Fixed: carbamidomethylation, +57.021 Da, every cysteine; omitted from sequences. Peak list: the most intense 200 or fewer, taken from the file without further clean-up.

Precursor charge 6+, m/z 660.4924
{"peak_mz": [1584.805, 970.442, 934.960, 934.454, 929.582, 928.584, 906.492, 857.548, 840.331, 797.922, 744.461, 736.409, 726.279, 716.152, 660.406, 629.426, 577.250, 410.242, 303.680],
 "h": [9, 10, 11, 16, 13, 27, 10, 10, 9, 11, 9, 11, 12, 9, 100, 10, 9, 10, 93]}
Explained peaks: b10(2+) (577.250) | y6 (629.426) | b6 (726.279) | y14(2+) (736.409) | y7 (744.461) | b7 (840.331) | y8 (857.548) | y9 (928.584) | y9 isotope (929.582)
Putative peptide: HGESEWNKANLFTGWADVDLSEEGTQQAIDAGKLIK
Estimated confidence: uncertain

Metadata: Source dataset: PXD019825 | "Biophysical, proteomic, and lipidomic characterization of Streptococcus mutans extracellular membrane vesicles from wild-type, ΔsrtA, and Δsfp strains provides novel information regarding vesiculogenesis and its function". Material from Streptococcus mutans serotype C was analysed. Conditions of this sample: material: cytoplasmic membrane; medium: Terleckyj defined medium; genotype: wild type. The proteins underwent trypsin digestion. Recorded on Q Exactive HF.